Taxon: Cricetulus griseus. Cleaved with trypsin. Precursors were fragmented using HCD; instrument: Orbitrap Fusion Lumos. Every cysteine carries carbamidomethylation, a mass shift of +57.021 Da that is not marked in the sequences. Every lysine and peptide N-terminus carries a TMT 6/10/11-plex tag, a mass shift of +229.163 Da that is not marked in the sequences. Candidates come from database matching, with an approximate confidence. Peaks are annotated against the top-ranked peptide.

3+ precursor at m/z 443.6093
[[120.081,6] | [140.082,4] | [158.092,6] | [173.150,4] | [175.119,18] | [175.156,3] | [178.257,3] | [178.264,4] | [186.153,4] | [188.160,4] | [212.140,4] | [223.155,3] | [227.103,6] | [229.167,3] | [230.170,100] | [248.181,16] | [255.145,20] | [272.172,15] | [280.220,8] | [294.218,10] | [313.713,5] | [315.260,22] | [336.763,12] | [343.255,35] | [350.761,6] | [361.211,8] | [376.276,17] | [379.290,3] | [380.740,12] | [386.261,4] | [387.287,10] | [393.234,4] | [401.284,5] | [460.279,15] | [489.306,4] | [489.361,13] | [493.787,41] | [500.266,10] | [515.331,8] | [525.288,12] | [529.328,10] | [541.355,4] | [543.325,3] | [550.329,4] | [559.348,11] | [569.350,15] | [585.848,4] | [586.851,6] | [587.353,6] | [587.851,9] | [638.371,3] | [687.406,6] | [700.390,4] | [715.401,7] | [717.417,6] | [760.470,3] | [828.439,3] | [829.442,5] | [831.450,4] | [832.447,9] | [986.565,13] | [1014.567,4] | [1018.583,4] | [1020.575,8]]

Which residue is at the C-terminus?
Arginine, R.

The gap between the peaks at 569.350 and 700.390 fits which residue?
The residue mass of methionine (M) is 131.040, which matches the gap of 131.040.

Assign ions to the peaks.
230.170 [cleaved tag]; 493.787 [y6²⁺]; 343.255 [b1]; 315.260 [a1]; 255.145 [y2-NH3]; 175.119 [y1]; 569.350 [b3]; 272.172 [y2]; 986.565 [y6]; 380.740 [y4²⁺]; 529.328 [b5²⁺]; 715.401 [internal PEMK]; 158.092 [y1-NH3]; 541.355 [a3]; 700.390 [b4]; 760.470 [y4]

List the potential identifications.
1. LPEMKPR, 0.98

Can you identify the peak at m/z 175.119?
m/z 175.119: y1, the last residue (R), charge 1+.